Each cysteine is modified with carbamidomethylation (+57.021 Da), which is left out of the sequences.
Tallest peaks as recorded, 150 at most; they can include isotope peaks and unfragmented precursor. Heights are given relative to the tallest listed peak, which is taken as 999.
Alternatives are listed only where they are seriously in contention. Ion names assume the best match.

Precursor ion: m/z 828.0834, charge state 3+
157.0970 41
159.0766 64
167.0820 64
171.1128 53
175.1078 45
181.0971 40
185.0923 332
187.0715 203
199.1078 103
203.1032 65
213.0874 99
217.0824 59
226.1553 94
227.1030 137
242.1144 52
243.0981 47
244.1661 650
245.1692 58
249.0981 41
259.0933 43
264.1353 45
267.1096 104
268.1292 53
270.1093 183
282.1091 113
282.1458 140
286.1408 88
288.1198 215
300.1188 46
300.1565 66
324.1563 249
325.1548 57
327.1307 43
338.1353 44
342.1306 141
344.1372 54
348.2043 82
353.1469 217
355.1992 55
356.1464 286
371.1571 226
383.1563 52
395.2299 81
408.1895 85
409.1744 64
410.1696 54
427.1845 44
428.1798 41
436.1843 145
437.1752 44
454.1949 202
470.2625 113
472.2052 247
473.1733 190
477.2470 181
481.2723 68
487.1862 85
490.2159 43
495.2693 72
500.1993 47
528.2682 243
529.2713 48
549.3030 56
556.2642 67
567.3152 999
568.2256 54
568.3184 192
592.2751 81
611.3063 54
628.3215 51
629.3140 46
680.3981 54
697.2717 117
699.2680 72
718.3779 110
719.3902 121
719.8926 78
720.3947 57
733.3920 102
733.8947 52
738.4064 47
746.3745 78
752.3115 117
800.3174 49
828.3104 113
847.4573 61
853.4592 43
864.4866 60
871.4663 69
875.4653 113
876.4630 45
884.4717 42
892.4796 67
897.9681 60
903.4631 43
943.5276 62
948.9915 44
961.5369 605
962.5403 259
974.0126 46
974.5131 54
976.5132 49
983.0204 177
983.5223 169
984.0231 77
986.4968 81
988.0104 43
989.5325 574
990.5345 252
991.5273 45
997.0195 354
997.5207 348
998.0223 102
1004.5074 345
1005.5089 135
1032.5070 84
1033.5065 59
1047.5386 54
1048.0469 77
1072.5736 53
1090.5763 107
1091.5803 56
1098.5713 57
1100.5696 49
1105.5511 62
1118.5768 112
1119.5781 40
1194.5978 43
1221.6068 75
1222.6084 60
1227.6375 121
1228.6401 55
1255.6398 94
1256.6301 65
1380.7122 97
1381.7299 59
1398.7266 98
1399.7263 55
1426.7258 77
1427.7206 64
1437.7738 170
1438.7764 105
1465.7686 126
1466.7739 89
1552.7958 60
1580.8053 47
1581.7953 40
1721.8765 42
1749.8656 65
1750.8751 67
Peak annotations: 244.1661 y2, 470.2625 y4, 567.3152 y5, 680.3981 y6, 864.4866 y8, 961.5369 y9, 481.2723 y9++, 1090.5763 y10, 1227.6375 y11, 1437.7738 y13, 719.3902 y13++, 1552.7958 y14, 897.9681 y16++, 997.0195 y18++, 1047.5386 y19++, 187.0715 b2, 288.1198 b3, 490.2159 b5, 226.1553 y2-H2O, 355.1992 y3-H2O, 549.3030 y5-H2O, 847.4573 y8-NH3, 943.5276 y9-H2O, 1072.5736 y10-H2O, 988.0104 y18-H2O++, 270.1093 b3-H2O, 371.1571 b4-H2O, 472.2052 b5-H2O, 159.0766 a2, 264.1353 internal PPS-H2O, 282.1458 internal PPS, 300.1565 internal TTP, 324.1563 internal EPP, 348.2043 internal PIH, 395.2299 internal PPSL, 477.2470 internal PIHE, 556.2642 internal PTT[+27.9949]ID, 245.1692 y2 isotope, 568.3184 y5 isotope, 719.8926 y13++ isotope, 720.3947 y13++ 2nd isotope, 962.5403 y9 isotope, 997.5207 y18++ isotope, 998.0223 y18++ 2nd isotope, 1048.0469 y19++ isotope, 1091.5803 y10 isotope, 1228.6401 y11 isotope, 1438.7764 y13 isotope
Peptide call: ADTTTPTT[+27.9949]IDPIHEPPSLPPEPK
Estimated probability: 45%
Other contenders: ADTTTPTTIDPIHEPPS[+27.9949]LPPEPK - 25%; ADTTTPT[+27.9949]TIDPIHEPPSLPPEPK - 5%; something unlisted - 25%
The fragments leave the site open.
Neutral mass: 2481.228 Da

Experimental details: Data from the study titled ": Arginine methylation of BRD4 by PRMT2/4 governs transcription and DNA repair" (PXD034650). Organism: Homo sapiens. Sample details: strain: HEK293T; material: Myc-BRD4 immunoprecipitate gel band; genotype: overexpression of Myc-BRD4. Proteolytic enzyme: trypsin. MS2 spectra: HCD, acquired on Orbitrap Fusion Lumos.